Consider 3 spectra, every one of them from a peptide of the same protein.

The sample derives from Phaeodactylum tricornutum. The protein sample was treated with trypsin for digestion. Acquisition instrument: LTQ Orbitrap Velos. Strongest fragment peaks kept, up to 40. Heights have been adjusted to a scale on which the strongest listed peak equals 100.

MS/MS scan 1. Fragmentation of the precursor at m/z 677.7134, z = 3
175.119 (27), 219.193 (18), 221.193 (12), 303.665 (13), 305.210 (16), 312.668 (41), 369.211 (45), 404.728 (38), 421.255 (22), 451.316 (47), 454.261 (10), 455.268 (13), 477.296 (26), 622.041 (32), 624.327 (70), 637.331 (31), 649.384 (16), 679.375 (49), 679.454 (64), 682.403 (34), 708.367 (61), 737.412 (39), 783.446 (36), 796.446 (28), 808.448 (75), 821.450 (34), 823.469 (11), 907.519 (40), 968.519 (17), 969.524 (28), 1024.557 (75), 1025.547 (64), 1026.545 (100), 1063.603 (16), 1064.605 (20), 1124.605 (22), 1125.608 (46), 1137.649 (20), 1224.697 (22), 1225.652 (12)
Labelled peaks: 175.119 y1 | 421.255 y3 | 637.331 y5 | 708.367 y6 | 821.450 y7 | 968.519 y8 | 1025.547 y9 | 1124.605 y10 | 477.296 b2 | 624.327 b3 | 737.412 b4 | 808.448 b5 | 907.519 b6 | 1063.603 b8 | 305.210 whole tag | 1064.605 b8 iso1
Possible identities:
1. [iTRAQ8plex]-TAM[Oxidation]LAVVGFIATDFVR (0.99)

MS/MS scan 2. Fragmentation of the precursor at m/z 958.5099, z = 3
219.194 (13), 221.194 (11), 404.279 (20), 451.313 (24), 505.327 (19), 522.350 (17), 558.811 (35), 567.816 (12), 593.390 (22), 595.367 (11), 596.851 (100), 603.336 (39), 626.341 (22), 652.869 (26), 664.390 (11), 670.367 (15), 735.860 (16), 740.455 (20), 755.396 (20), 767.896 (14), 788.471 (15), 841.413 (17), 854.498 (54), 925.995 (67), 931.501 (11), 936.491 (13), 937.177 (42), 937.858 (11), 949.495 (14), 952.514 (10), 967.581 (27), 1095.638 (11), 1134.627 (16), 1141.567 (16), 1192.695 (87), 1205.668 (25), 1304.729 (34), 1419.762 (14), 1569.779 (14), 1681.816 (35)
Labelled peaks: 451.313 y1 | 522.350 y2 | 593.390 y3 | 740.455 y4 | 854.498 y5 | 967.581 y6 | 1095.638 y8 | 1192.695 y9 | 596.851 y9²⁺ | 670.367 y10²⁺ | 1569.779 y12 | 404.279 b1 | 505.327 b2 | 788.471 b5 | 1134.627 b9 | 1205.668 b10 | 1304.729 b11 | 1419.762 b12 | 1681.816 b14 | 937.177 parent-CH4SO³⁺ | 952.514 parent-H2O³⁺
Possible identities:
1. [iTRAQ8plex]-VTPSVSTSAAVDDM[Oxidation]PGAINFAAK[iTRAQ8plex] (0.99)

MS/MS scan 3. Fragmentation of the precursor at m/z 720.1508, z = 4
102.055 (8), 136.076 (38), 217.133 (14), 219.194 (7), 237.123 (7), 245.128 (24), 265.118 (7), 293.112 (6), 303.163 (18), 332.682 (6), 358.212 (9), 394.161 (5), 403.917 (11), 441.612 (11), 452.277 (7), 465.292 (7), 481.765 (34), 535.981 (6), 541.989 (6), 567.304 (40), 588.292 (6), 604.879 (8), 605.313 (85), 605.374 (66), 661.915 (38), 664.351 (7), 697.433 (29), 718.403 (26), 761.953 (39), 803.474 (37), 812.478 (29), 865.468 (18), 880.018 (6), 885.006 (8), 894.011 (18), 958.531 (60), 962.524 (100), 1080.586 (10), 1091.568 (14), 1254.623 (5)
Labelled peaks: 605.313 y4 | 303.163 y4²⁺ | 718.403 y5 | 865.468 y6 | 962.524 y7 | 481.765 y7²⁺ | 1091.568 y8 | 1254.623 y9 | 452.277 b1 | 567.304 b2 | 664.351 b3 | 605.374 b5²⁺ | 661.915 b6²⁺ | 697.433 b7²⁺ | 761.953 b8²⁺ | 812.478 b9²⁺ | 894.011 b10²⁺ | 958.531 b11²⁺ | 1080.586 b13²⁺ | 588.292 y4-NH3 | 803.474 b9-H2O²⁺ | 885.006 b10-H2O²⁺ | 217.133 int PF-CO | 237.123 int TY-CO | 245.128 int PF | 265.118 int TY | 293.112 int YE | 358.212 int PFL | 394.161 int ETY | 102.055 imm E | 136.076 imm Y
Possible identities:
1. [iTRAQ8plex]-FDPLK[iTRAQ8plex]LAETYEPFLPWFR (0.99)

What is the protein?
Protein fucoxanthin chlorophyll a/c protein (PTTT1_LOCUS15975, A0A8J9X5E0).

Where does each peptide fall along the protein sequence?
VTPSVSTSAAVDDMPGAINFAAK (24-46), FDPLKLAETYEPFLPWFR (50-67), TAMLAVVGFIATDFVR (76-91).

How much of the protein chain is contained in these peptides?
That is 57 of 148 residues, so 39%.